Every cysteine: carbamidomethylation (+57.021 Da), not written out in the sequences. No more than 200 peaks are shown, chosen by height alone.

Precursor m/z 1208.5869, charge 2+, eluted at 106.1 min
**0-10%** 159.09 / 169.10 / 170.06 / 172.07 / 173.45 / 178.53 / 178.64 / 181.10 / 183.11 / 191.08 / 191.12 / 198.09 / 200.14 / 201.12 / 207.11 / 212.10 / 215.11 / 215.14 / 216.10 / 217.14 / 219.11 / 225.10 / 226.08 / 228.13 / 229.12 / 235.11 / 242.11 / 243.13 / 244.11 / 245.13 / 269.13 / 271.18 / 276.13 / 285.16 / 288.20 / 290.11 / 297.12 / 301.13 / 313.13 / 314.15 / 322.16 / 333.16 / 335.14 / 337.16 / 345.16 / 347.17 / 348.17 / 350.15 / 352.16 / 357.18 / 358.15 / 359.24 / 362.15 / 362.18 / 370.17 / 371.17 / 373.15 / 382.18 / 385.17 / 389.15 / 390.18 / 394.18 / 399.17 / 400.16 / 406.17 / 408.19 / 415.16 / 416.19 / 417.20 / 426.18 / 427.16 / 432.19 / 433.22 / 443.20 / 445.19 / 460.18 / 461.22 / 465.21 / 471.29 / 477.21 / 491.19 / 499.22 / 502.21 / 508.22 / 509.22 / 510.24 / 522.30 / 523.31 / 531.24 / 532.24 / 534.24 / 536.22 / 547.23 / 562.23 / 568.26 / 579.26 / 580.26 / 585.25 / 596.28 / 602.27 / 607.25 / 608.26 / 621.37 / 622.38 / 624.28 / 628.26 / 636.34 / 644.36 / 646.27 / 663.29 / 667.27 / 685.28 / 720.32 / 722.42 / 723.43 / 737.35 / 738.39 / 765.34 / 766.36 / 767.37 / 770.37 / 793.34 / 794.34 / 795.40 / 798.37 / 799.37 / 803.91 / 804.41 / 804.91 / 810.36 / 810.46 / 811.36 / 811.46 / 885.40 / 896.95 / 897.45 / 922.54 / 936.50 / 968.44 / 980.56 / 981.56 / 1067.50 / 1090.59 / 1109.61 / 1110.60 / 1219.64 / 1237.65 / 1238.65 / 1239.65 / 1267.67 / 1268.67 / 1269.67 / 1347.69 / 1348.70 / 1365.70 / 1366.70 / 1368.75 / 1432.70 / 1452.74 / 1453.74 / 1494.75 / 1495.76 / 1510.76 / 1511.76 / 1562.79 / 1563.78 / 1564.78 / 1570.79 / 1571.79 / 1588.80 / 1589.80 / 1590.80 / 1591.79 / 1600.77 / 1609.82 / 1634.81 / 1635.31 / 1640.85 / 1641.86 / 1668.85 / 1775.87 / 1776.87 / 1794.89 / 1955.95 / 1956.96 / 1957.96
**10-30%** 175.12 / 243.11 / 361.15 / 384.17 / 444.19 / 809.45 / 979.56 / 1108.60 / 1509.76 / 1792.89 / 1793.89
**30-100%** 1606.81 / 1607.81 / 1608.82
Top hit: NGAFAYWPGSQEEGISTVYAIR
P(correct): 99%
Lower-ranked matches: none
Modified residues: none
Formula: C110H158N28O34
Calculated mass: 2415.1495 Da
Error: +4.0 ppm
Backbone bonds with an ion: 20 of 21
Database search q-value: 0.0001
Protein's organism: Fusobacterium nucleatum
Observed mass: 2415.159 Da
Residues whose order the peaks leave open: N1-G2
Peak labels: 159.09 = immonium W | 172.07 = b2 | 175.12 = y1 | 183.11 = int(IS-H2O) | 191.12 = int(AF-CO) | 198.09 = int(SQ-H2O) | 201.12 = int(IS) | 207.11 = int(AY-CO) | 215.11 = a3 | 216.10 = int(SQ) | 219.11 = int(AF) | 225.10 = b3-H2O | 226.08 = b3-NH3 | 235.11 = int(AY) | 242.11 = int(PGS) | 243.11 = b3 | 244.11 = b3 13C | 271.18 = y2-NH3 | 276.13 = int(GAF) | 288.20 = y2 | 322.16 = int(YW-CO) | 347.17 = int(GAFA) | 348.17 = int(GAFA) 13C | 350.15 = int(YW) | 359.24 = y3 | 362.18 = a4 | 370.17 = int(PGSQ) | 373.15 = b4-NH3 | 382.18 = int(FAY) | 390.18 = b4 | 433.22 = a5 | 443.20 = b5-H2O | 444.19 = b5-NH3 | 445.19 = b5-NH3 13C | 461.22 = b5 | 499.22 = int(PGSQE) | 522.30 = y4 | 523.31 = y4 13C | 568.26 = int(FAYW) | 596.28 = a6 | 607.25 = b6-NH3 | 608.26 = b6-NH3 13C | 621.37 = y5 | 622.38 = y5 13C | 624.28 = b6 | 628.26 = int(PGSQEE) | 722.42 = y6 | 723.43 = y6 13C | 793.34 = b7-NH3 | 794.34 = b7-NH3 13C | 795.40 = y15-NH3++ | 803.91 = y15++ | 804.41 = y15++ 13C | 804.91 = y15++ 13C2 | 809.45 = y7 | 810.36 = b7 | 810.46 = y7 13C | 811.36 = b7 13C | 811.46 = y7 13C2 | 896.95 = y16++ | 897.45 = y16++ 13C | 922.54 = y8 | 979.56 = y9 | 980.56 = y9 13C | 981.56 = y9 13C2 | 1090.59 = y10-H2O | 1108.60 = y10 | 1109.61 = y10 13C | 1110.60 = y10 13C2 | 1219.64 = y11-H2O | 1237.65 = y11 | 1238.65 = y11 13C | 1239.65 = y11 13C2 | 1347.69 = y12-H2O | 1348.70 = y12-H2O 13C | 1365.70 = y12 | 1366.70 = y12 13C | 1452.74 = y13 | 1453.74 = y13 13C | 1509.76 = y14 | 1510.76 = y14 13C | 1511.76 = y14 13C2 | 1588.80 = y15-H2O | 1589.80 = y15-H2O 13C | 1590.80 = y15-H2O 13C2 | 1591.79 = y15-H2O 13C3 | 1606.81 = y15 | 1607.81 = y15 13C | 1608.82 = y15 13C2 | 1609.82 = y15 13C3 | 1775.87 = y16-NH3 | 1776.87 = y16-NH3 13C | 1792.89 = y16 | 1793.89 = y16 13C | 1794.89 = y16 13C2 | 1955.95 = y17 | 1956.96 = y17 13C | 1957.96 = y17 13C2

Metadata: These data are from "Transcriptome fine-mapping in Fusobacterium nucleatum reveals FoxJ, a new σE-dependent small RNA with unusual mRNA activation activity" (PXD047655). Source species: Fusobacterium nucleatum subsp. nucleatum ATCC 23726. Experimental condition: strain: ATCC 23726; material: cells; genome: NZ_CP028109.1. Protease for the digest: trypsin. The measurements used Orbitrap Fusion as the mass spectrometer and HCD for fragmentation.